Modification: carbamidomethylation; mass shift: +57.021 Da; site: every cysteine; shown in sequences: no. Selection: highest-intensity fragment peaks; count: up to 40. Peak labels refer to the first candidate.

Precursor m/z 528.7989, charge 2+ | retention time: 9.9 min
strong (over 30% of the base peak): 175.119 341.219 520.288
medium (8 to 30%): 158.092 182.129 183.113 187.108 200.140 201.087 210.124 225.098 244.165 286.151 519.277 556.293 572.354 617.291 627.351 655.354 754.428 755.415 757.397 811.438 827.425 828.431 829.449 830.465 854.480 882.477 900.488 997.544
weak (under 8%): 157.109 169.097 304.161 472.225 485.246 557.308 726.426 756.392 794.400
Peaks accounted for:
mz,ion
157.11,y_1-H2O
158.09,y_1-NH3
175.12,y_1
201.09,int EA
286.15,y_3-NH3
485.25,b_4
520.29,parent-NH3^2
556.29,b_5
572.35,y_6
655.35,b_6
726.43,a_7
754.43,b_7
794.40,b_8-NH3
811.44,b_8
829.45,y_8
854.48,a_9
882.48,b_9
900.49,y_9
Peptide matches:
  RAQEAVVGAR (confidence 99%)
Molecular formula: C43H77N17O14
Calculated monoisotopic mass: 1055.5836 Da
Precursor mass error: -0.3 ppm
Intensity explained: 52%
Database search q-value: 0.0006
Precursor neutral mass: 1055.583 Da
Order not shown by the fragments: Q3-E4

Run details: Sampled organism(s): Nicotiana benthamiana. The sample: material: leaf; treatment: biotin labelling; extract: streptavidin enrichment of biotinylated proteins. Protein digestion was performed with trypsin. MS2 spectra: HCD, acquired on Q Exactive.